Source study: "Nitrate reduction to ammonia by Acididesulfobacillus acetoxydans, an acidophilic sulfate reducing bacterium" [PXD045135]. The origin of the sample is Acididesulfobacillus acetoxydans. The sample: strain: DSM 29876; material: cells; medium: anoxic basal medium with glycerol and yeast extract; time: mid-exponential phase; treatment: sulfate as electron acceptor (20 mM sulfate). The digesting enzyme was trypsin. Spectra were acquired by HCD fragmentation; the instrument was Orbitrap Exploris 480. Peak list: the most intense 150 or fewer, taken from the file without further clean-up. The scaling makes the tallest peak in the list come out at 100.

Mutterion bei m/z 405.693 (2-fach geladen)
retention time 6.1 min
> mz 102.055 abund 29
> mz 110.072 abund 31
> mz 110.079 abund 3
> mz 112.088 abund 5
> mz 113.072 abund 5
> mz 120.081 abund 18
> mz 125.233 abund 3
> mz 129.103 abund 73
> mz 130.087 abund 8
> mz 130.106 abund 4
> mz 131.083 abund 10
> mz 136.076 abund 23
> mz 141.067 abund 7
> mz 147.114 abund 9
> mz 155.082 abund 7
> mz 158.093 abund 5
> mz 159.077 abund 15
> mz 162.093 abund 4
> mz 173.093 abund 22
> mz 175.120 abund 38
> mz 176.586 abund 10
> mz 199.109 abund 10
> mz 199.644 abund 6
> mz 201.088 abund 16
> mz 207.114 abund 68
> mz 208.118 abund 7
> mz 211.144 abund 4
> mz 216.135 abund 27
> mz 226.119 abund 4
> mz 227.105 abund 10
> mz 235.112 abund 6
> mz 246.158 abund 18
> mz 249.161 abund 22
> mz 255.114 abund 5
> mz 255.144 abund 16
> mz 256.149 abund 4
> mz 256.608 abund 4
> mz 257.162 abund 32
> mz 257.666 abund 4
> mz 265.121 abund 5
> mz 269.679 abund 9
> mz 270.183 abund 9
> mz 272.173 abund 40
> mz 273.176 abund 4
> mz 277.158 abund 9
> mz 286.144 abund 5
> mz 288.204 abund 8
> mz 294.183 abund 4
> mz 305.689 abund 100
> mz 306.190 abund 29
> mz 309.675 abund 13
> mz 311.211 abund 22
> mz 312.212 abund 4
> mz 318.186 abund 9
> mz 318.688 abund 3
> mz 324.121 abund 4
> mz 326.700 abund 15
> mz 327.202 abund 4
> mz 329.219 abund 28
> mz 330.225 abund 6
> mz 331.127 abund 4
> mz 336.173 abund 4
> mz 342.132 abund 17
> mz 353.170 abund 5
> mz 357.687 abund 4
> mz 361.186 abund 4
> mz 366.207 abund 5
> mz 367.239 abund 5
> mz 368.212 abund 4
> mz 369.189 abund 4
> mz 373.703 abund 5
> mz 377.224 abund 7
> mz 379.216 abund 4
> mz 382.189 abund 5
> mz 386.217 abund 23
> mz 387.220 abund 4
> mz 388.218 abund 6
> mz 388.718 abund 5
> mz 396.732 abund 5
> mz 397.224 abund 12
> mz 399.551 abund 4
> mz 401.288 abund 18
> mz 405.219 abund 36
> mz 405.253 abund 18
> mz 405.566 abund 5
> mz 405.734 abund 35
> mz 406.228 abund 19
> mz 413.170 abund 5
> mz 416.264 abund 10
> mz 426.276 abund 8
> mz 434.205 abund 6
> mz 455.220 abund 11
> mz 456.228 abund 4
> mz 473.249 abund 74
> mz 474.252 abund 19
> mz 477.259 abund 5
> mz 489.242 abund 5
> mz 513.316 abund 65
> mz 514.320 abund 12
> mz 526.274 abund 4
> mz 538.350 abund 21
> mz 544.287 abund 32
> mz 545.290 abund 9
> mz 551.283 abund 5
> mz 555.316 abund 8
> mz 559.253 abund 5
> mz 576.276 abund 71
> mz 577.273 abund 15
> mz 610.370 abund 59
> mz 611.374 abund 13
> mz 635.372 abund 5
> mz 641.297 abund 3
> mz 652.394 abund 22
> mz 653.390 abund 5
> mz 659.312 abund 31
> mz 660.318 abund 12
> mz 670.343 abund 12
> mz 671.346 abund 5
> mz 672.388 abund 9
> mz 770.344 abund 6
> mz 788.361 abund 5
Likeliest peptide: SFSQDAR
Probability correct: 98%
Explained intensity: 14%
Backbone bonds with an ion: 5 of 6
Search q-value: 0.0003
Taxon: Acididesulfobacillus acetoxydans
Measured neutral mass: 809.371 Da
Order taken from the database: S1-F2
Interpreted peaks:
112.088: imm(R-NH3)
120.081: imm(F)
158.093: y1-NH3+
175.120: y1+
207.114: a2+
208.118: a2+ isotope
235.112: b2+
246.158: y2+
353.170: y6-H2O++
361.186: y3+
489.242: y4+
559.253: y5-NH3+
576.276: y5+
Probable second peptide in the scan: SKLPEDASNPR, 3+, precursor 405.21. Ions: b2+ 216.135, y2+ 272.173, b3+ 329.219, y3+ 386.217, b4+ 426.276, y4+ 473.249, y5+ 544.287, b5+ 555.316, y6+ 659.312, b6+ 670.343, y7+ 788.361